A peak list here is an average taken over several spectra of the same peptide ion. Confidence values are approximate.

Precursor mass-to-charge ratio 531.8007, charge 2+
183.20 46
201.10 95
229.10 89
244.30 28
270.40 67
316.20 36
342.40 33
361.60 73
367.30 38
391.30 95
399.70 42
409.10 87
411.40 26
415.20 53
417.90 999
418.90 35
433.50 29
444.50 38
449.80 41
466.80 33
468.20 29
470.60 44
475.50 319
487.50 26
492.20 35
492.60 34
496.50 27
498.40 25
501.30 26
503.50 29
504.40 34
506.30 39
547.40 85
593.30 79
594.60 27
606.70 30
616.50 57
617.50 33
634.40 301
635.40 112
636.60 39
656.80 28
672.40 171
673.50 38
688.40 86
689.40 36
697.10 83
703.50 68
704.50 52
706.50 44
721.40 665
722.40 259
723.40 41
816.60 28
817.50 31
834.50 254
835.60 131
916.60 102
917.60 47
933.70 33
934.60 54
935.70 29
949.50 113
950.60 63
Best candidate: LDLSSRPFK
Match probability: 0.99
Modified residues: none; Formula: C48H79N13O14; Calculated monoisotopic mass: 1061.5869 Da; Matched intensity: 69%; Bonds covered: 7 of 8; From protein: Thioredoxin reductase (trr1, Q92375); Protein positions: 90-98; Organism: Schizosaccharomyces pombe
Annotation:
  201.10 a2
  229.10 b2
  391.30 y3
  417.90 y7²⁺
  475.50 y8²⁺
  547.40 y4
  634.40 y5
  635.40 y5+i
  672.40 b6
  673.50 b6+i
  703.50 y6-H2O
  721.40 y6
  722.40 y6+i
  816.60 y7-H2O
  817.50 y7-NH3
  834.50 y7
  835.60 y7+i
  916.60 b8
  917.60 b8+i
  949.50 y8
  950.60 y8+i

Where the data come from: Origin (species): Schizosaccharomyces pombe. Tandem mass spectra were obtained by CID. Fragment tolerance: 0.5 m/z.